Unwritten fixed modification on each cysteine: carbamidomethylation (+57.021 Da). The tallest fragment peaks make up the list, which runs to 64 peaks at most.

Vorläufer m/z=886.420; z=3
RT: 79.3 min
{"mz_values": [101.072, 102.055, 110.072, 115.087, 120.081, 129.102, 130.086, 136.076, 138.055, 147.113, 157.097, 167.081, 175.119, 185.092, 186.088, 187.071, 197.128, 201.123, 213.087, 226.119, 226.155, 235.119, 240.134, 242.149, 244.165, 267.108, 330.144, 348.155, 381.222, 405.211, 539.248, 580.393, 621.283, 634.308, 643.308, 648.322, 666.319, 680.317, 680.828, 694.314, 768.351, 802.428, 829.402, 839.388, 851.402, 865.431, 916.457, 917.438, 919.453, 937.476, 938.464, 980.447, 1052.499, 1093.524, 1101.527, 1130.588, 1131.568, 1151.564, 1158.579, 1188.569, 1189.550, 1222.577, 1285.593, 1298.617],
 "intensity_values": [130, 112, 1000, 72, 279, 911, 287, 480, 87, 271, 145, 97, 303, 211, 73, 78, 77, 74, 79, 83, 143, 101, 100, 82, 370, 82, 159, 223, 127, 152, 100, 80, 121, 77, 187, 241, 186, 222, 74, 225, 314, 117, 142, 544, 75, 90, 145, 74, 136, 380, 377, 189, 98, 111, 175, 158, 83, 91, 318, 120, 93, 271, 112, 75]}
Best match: VREFTM[+15.9949]AEIEHFVDPSEKDHPK [90%]
Molecular formula: C117H177N31O38S
Calculated monoisotopic mass: 2656.2592 Da
Intensity explained: 47%
Protein: Glycine--tRNA ligase (GARS1, P41250)
Species: Homo sapiens
Measured neutral mass: 2656.238 Da
Peak assignments: [(102.055, "immonium E"), (110.072, "immonium H"), (120.081, "b2-NH3++"), (129.102, "y1-H2O"), (130.086, "y1-NH3"), (147.113, "y1"), (226.155, "y2-H2O"), (244.165, "y2"), (381.222, "y3"), (680.317, "b11++"), (694.314, "int(PSEKDH)"), (851.402, "b7"), (919.453, "y8-H2O"), (937.476, "y8"), (980.447, "b8"), (1052.499, "y9"), (1093.524, "b9"), (1151.564, "y10"), (1158.579, "b10-CH4SO"), (1222.577, "b10"), (1298.617, "y11")]

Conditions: Sample from Homo sapiens. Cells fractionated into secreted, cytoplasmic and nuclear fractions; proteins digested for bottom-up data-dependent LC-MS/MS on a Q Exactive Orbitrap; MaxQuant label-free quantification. Sample details: material: primary fibroblasts; treatment: untreated control; extract: cytoplasmic fraction; method: LC-MS/MS data-dependent, Q Exactive, label-free. The protein sample was treated with trypsin for digestion. Frag. method: HCD.